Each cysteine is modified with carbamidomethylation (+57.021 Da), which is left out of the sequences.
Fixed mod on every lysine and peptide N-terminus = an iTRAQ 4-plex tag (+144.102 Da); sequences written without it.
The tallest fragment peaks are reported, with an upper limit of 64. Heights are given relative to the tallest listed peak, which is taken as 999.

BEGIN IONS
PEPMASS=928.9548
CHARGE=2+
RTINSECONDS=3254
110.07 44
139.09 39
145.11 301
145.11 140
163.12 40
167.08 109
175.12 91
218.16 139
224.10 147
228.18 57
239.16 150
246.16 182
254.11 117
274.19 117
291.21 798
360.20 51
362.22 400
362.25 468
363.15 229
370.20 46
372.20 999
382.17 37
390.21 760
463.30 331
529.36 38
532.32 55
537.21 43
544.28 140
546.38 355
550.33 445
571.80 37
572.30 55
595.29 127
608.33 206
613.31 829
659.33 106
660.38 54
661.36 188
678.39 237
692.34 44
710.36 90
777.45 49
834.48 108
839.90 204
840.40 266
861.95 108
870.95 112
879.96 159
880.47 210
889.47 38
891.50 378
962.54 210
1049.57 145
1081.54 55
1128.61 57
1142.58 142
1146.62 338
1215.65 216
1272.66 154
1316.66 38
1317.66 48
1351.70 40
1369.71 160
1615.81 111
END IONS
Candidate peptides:
#1 TGSPGS(ph)PSAGGVQSTAK 99%
Modified residues: phosphorylation on S6 | Formula: C68[13C]6H126N21[15N]2O30P | Mass error: +1.6 ppm | Protein match: Cytoplasmic dynein 1 light intermediate chain 2 (Dync1li2, Q6PDL0) | Location: 441-457 | Taxon: Mus musculus | Neutral mass: 1855.895 Da
Matched peaks: 145.11 whole tag; 218.16 a(1); 246.16 b(1); 274.19 y(1)-17; 291.21 y(1); 362.22 a(3); 362.25 y(2); 372.20 b(3)-18; 390.21 b(3); 463.30 y(3); 532.32 y(4)-18; 544.28 b(5); 550.33 y(4); 608.33 y(12)-98^2; 613.31 b(6)-98; 660.38 y(5)-18; 661.36 y(5)-17; 678.39 y(5); 710.36 b(7)-98; 777.45 y(6); 834.48 y(7); 879.96 precursor-98^2; 880.47 precursor-98^2 iso1; 891.50 y(8); 962.54 y(9); 1049.57 y(10); 1081.54 b(12)-98; 1128.61 y(11)-18; 1146.62 y(11); 1215.65 y(12)-98; 1272.66 y(13)-98; 1369.71 y(14)-98

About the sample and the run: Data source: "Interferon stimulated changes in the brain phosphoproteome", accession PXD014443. The sample analysed here came from Mus musculus. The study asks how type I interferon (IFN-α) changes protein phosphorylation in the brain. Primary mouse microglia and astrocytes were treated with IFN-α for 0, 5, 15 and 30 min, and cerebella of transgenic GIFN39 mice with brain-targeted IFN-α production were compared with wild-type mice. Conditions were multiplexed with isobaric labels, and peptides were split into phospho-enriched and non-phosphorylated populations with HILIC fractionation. The sample: material: primary astrocytes; extract: singly phosphorylated peptides; fraction: 2. The digest was prepared with trypsin. Acquired on Q Exactive.